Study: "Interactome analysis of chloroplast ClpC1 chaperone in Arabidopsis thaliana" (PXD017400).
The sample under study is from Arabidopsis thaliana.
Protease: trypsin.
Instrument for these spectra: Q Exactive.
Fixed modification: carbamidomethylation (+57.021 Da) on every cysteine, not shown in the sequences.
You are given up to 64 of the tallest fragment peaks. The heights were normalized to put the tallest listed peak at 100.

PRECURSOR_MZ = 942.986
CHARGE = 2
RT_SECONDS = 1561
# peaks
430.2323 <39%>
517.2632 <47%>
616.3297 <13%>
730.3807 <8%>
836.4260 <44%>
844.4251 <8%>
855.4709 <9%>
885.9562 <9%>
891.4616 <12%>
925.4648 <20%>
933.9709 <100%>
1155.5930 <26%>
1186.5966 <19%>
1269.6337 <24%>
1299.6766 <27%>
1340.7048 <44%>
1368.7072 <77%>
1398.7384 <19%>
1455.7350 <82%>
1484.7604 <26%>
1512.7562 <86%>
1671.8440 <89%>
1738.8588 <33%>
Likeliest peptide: NVSGEVIRWNNVSGPEK (confidence 0.99)
Calculated monoisotopic mass: 1883.9490 Da; Explained intensity: 96%; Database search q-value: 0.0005; Observed mass: 1883.957 Da
Explained peaks: y4 at 430.2323 | y5 at 517.2632 | y6 at 616.3297 | y7 at 730.3807 | y15^2+ at 836.4260 | y8 at 844.4251 | b8 at 855.4709 | y16^2+ at 885.9562 | prec-H2O^2+ at 933.9709 | b10 at 1155.5930 | y10 at 1186.5966 | b11 at 1269.6337 | y11 at 1299.6766 | a12 at 1340.7048 | b12 at 1368.7072 | y12 at 1398.7384 | b13 at 1455.7350 | a14 at 1484.7604 | b14 at 1512.7562 | y15 at 1671.8440 | b16 at 1738.8588